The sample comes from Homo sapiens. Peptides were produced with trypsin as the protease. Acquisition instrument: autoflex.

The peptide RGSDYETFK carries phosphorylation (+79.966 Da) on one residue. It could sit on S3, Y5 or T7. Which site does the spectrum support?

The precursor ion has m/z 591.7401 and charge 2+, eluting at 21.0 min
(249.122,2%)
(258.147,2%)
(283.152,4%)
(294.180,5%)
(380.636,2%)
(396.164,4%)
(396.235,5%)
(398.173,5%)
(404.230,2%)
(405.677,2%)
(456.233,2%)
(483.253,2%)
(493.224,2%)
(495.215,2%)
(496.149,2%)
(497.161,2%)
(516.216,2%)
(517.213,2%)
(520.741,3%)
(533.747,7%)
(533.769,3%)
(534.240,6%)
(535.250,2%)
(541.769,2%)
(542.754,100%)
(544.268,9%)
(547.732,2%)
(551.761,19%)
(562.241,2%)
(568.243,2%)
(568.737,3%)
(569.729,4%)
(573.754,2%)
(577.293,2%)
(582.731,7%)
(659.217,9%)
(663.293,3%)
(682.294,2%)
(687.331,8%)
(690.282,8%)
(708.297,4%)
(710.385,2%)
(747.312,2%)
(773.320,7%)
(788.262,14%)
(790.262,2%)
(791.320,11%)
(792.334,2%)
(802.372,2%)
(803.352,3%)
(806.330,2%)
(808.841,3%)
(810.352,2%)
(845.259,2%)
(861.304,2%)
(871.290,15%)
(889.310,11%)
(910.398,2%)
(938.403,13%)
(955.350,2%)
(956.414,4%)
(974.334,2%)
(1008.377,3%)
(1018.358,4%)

Evidence: b4 at 496.149, y5 at 687.331 and y6 at 802.372. Fits S3. Does not fit Y5. The fragment evidence, b5 at 659.217, y5 at 687.331 and b6 at 788.262, agrees with S3 but not with T7. Site = S3; peptide = RGS(ph)DYETFK.

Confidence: almost certain
Ion assignments: 294.18 = y2, 687.33 = y5, 802.37 = y6, 496.15 = b4, 659.22 = b5, 788.26 = b6, 889.31 = b7, 1008.38 = y8-H2O, 283.15 = b3-H3PO4, 398.17 = b4-H3PO4, 690.28 = b6-H3PO4, 791.32 = b7-H3PO4, 871.29 = b7-H2O, 396.16 = b7-H3PO4 2+, 938.40 = b8-H3PO4, 1018.36 = b8-H2O, 542.75 = parent-H3PO4 2+, 582.73 = parent-H2O 2+, 249.12 = int. TF